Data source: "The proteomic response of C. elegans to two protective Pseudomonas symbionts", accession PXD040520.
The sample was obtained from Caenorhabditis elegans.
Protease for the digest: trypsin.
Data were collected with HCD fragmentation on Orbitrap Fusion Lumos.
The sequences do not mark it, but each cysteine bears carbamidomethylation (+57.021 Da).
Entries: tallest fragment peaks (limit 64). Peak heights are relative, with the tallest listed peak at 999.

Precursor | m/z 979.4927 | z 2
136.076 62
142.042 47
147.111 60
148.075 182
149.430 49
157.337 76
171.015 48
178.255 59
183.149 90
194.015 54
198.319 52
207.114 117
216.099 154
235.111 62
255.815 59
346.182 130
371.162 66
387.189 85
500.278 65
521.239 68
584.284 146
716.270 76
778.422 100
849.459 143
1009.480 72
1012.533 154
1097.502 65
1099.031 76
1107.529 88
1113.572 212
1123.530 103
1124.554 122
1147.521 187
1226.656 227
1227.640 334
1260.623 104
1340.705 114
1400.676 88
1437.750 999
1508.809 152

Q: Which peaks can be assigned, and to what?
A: 136.076 -> imm. Y, 207.114 -> a2, 216.099 -> internal SQ, 235.111 -> b2, 521.239 -> b5, 778.422 -> y6, 849.459 -> y7, 1012.533 -> y8, 1113.572 -> y9, 1227.640 -> y10, 1340.705 -> y11, 1437.750 -> y12, 1508.809 -> y13

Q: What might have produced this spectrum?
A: SFSQAPLNTYAQFINTR (0.99)

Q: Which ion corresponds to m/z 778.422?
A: Ion y6 is the peak at m/z 778.422: the last 6 residues (QFINTR), charge 1+.

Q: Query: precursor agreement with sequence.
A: We calculate m/z 979.4920, so the error is +0.8 ppm.